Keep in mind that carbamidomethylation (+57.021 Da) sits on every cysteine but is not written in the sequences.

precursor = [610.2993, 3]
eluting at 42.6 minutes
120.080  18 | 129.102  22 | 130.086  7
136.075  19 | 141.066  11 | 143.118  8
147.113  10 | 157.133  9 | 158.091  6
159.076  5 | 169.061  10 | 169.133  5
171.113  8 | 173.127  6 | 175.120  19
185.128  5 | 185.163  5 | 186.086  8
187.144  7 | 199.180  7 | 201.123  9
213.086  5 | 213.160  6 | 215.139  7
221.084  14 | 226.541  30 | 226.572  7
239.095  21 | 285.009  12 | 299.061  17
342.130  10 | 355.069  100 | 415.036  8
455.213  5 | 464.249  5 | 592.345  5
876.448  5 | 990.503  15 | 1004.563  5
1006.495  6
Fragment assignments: 147.113 (y1), 464.249 (y4), 592.345 (y5), 990.503 (y8), 186.086 (b2), 129.102 (y1-H2O), 130.086 (y1-NH3), 169.061 (b2-NH3), 158.091 (a2), 136.075 (Y immonium)
Putative peptide: ANPDEIAQPWDKPGYK - 90%
Chemical formula: C83H121N21O26; Calculated mass: 1827.8792 Da; Explained intensity: 22%; Cleavages seen: 5 of 15; Precursor neutral mass: 1827.876 Da; Stretches of unproven order: A1-N2, P3-Q8, P9-D11, P13-Y15

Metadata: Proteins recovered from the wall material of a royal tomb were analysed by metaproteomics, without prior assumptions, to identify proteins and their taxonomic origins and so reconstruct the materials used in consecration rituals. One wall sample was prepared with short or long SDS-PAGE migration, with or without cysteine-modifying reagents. Sample details: material: tomb wall material. Peptides were produced with trypsin as the protease. Mass spectrometer Orbitrap Exploris 480, fragmentation HCD.